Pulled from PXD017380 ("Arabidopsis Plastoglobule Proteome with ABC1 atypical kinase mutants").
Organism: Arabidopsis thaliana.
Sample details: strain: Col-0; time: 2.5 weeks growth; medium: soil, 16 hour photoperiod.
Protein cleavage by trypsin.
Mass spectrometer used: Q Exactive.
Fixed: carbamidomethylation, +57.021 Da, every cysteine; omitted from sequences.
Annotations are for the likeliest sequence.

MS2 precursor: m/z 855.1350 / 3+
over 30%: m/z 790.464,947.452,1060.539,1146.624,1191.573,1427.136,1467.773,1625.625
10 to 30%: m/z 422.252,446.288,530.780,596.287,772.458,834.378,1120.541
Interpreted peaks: 790.464 = y8 | 1191.573 = b11 | 1060.539 = b10 | 947.452 = b9 | 1146.624 = y11 | 772.458 = y8-H2O | 446.288 = y4
Rank 1: ALLGSM[+15.9949]TEQIMLLENIGTSVLVSK
Conf.: 85%
Not ruled out: none
Modified residues: oxidation on M6
Calculated mass: 2562.3649 Da
Error: +7.1 ppm
Share of listed intensity explained: 64%
Bond coverage: 6 of 23
Observed mass: 2562.383 Da